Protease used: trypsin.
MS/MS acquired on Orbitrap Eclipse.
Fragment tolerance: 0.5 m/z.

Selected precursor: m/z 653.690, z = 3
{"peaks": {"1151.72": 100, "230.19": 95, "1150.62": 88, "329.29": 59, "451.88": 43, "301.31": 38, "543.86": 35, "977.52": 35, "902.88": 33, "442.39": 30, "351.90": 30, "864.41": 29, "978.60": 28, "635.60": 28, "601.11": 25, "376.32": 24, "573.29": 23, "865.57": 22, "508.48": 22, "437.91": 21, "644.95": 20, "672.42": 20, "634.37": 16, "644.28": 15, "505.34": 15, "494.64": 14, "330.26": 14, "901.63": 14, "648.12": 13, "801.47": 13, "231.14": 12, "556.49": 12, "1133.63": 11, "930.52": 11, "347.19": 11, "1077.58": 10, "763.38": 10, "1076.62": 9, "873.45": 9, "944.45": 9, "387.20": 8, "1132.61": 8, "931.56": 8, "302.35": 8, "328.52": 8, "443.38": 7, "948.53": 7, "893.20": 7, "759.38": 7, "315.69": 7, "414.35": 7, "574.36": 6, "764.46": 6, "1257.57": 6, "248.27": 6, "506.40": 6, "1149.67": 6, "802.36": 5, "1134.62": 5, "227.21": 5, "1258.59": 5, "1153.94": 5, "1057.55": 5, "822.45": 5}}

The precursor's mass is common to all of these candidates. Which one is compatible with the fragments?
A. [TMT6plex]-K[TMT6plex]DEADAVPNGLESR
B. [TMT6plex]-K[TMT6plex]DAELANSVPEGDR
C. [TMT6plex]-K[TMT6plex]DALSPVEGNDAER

Choice B, [TMT6plex]-K[TMT6plex]DAELANSVPEGDR.

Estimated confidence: 0.99
Fragment assignments:
347.19,y3
351.90,b2++
387.20,b3++
451.88,b4++
508.48,b5++
543.86,b6++
573.29,y5
574.36,y5 isotope
601.11,b7++
635.60,b8-H2O++
644.28,b8++
648.12,parent-H2O+++
672.42,y6
759.38,y7
873.45,y8
893.20,b13++
944.45,y9
1057.55,y10
1257.57,y12
1258.59,y12 isotope